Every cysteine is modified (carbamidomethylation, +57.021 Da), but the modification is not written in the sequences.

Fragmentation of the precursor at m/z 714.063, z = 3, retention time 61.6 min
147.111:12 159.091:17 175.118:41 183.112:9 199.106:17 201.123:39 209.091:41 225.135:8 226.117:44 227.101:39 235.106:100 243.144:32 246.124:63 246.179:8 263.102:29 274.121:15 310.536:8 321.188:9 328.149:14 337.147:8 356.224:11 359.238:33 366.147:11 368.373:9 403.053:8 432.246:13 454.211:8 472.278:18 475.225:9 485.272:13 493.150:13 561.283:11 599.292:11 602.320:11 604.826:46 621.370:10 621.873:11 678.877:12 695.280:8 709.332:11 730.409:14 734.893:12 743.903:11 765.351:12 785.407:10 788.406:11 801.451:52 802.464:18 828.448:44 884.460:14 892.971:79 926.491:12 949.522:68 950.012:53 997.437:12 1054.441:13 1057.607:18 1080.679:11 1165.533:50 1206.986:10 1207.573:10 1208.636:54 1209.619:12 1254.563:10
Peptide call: NKLEGLEDALQKAKQDLAR, confident, 99%
Bonds covered: 11 of 18
Precursor neutral mass: 2139.167 Da
Ions assigned:
175.12 → y1
359.24 → y3
602.32 → y5
730.41 → y6
801.45 → y7
1057.61 → y9
621.37 → y11++
678.88 → y12++
828.45 → y15++
892.97 → y16++
949.52 → y17++
243.14 → b2
356.22 → b3
485.27 → b4
734.89 → y13-NH3++
884.46 → y16-NH3++
225.14 → b2-H2O
226.12 → b2-NH3
621.87 → y11++ isotope

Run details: The sample material stems from Homo sapiens. Recorded for this sample: material: urine; method: MStern blot, Q Exactive, 75 min gradient, DDA. Peptides were generated by digestion with trypsin. Fragmentation method: HCD.